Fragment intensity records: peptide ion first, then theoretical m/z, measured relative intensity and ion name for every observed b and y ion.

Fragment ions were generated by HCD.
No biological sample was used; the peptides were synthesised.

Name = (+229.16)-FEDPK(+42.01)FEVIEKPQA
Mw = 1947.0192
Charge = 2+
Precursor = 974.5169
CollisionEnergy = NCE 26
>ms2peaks
m/z 218.114 intensiteit 4.0 <y2>
m/z 315.166 intensiteit 100.0 <y3>
m/z 443.261 intensiteit 11.0 <y4>
m/z 572.304 intensiteit 1.0 <y5>
m/z 632.327 intensiteit 1.0 <b8++>
m/z 685.388 intensiteit 1.0 <y6>
m/z 688.869 intensiteit 1.0 <b9++>
m/z 817.437 intensiteit 8.0 <b11++>
m/z 865.964 intensiteit 1.0 <b12++>
m/z 888.466 intensiteit 3.0 <b5>
m/z 1035.535 intensiteit 2.0 <b6>
m/z 1164.578 intensiteit 3.0 <b7>
m/z 1263.646 intensiteit 5.0 <b8>
m/z 1376.730 intensiteit 6.0 <b9>
m/z 1505.773 intensiteit 4.0 <b10>
m/z 1633.867 intensiteit 11.0 <b11>
//

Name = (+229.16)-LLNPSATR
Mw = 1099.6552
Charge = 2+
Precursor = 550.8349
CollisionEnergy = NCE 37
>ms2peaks
m/z 175.119 intensiteit 88.0 <y1>
m/z 276.167 intensiteit 7.0 <y2>
m/z 343.254 intensiteit 57.0 <b1>
m/z 347.204 intensiteit 4.0 <y3>
m/z 456.338 intensiteit 46.0 <b2>
m/z 531.289 intensiteit 36.0 <y5>
m/z 570.381 intensiteit 100.0 <b3>
m/z 645.331 intensiteit 25.0 <y6>
m/z 754.466 intensiteit 28.0 <b5>
m/z 758.416 intensiteit 54.0 <y7>
m/z 825.503 intensiteit 28.0 <b6>
//

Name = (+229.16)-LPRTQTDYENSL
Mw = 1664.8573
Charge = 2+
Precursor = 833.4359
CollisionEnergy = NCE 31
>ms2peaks
m/z 132.102 intensiteit 2.0 <y1>
m/z 219.134 intensiteit 11.0 <y2>
m/z 333.177 intensiteit 5.0 <y3>
m/z 343.254 intensiteit 38.0 <b1>
m/z 462.219 intensiteit 1.0 <y4>
m/z 463.785 intensiteit 3.0 <b6++>
m/z 521.298 intensiteit 100.0 <b7++>
m/z 596.408 intensiteit 2.0 <b3>
m/z 602.830 intensiteit 7.0 <b8++>
m/z 625.283 intensiteit 2.0 <y5>
m/z 667.351 intensiteit 32.0 <b9++>
m/z 724.373 intensiteit 43.0 <b10++>
m/z 767.889 intensiteit 29.0 <b11++>
m/z 1041.589 intensiteit 7.0 <b7>
m/z 1204.652 intensiteit 2.0 <b8>
m/z 1323.618 intensiteit 13.0 <y11>
m/z 1333.695 intensiteit 5.0 <b9>
m/z 1447.738 intensiteit 2.0 <b10>
//

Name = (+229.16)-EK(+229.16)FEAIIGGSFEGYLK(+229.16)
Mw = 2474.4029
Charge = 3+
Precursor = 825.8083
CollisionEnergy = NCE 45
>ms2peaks
m/z 358.739 intensiteit 7.0 <b2++>
m/z 359.213 intensiteit 9.0 <b1>
m/z 376.276 intensiteit 38.0 <y1>
m/z 432.273 intensiteit 11.0 <b3++>
m/z 489.360 intensiteit 23.0 <y2>
m/z 496.794 intensiteit 100.0 <b4++>
m/z 532.313 intensiteit 61.0 <b5++>
m/z 588.855 intensiteit 21.0 <b6++>
m/z 645.397 intensiteit 6.0 <b7++>
m/z 652.423 intensiteit 7.0 <y3>
m/z 673.908 intensiteit 5.0 <b8++>
m/z 702.419 intensiteit 4.0 <b9++>
m/z 709.445 intensiteit 21.0 <y4>
m/z 716.471 intensiteit 8.0 <b2>
m/z 745.935 intensiteit 2.0 <b10++>
m/z 838.487 intensiteit 10.0 <y5>
m/z 863.539 intensiteit 6.0 <b3>
m/z 985.556 intensiteit 2.0 <y6>
m/z 992.582 intensiteit 26.0 <b4>
m/z 1063.619 intensiteit 19.0 <b5>
m/z 1072.588 intensiteit 1.0 <y7>
m/z 1129.609 intensiteit 2.0 <y8>
m/z 1176.703 intensiteit 6.0 <b6>
m/z 1186.631 intensiteit 4.0 <y9>
m/z 1289.787 intensiteit 2.0 <b7>
m/z 1299.715 intensiteit 1.0 <y10>
//

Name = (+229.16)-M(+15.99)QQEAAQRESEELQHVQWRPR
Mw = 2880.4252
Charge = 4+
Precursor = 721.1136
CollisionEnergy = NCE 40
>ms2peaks
m/z 175.119 intensiteit 73.3 <y1>
m/z 272.172 intensiteit 100.0 <y2>
m/z 371.709 intensiteit 6.7 <y5++>
m/z 377.206 intensiteit 13.3 <b1>
m/z 421.243 intensiteit 20.0 <y6++>
m/z 428.273 intensiteit 6.7 <y3>
m/z 489.773 intensiteit 40.0 <y7++>
m/z 505.264 intensiteit 6.7 <b2>
m/z 553.802 intensiteit 13.3 <y8++>
m/z 610.344 intensiteit 36.7 <y9++>
m/z 614.352 intensiteit 30.0 <y4>
m/z 633.323 intensiteit 10.0 <b3>
m/z 660.005 intensiteit 10.0 <y15+++>
m/z 674.865 intensiteit 20.0 <y10++>
m/z 707.363 intensiteit 56.7 <y17+++>
m/z 739.387 intensiteit 10.0 <y11++>
m/z 742.411 intensiteit 63.3 <y5>
m/z 762.365 intensiteit 13.3 <b4>
m/z 767.362 intensiteit 13.3 <b11++>
m/z 782.903 intensiteit 36.7 <y12++>
m/z 793.063 intensiteit 10.0 <y19+++>
m/z 831.883 intensiteit 46.7 <b12++>
m/z 833.402 intensiteit 10.0 <b5>
m/z 835.750 intensiteit 30.0 <y20+++>
m/z 841.479 intensiteit 43.3 <y6>
m/z 847.424 intensiteit 30.0 <y13++>
m/z 888.425 intensiteit 96.7 <b13++>
m/z 952.455 intensiteit 26.7 <b14++>
m/z 978.538 intensiteit 26.7 <y7>
m/z 989.504 intensiteit 10.0 <y15++>
m/z 1106.597 intensiteit 6.7 <y8>
//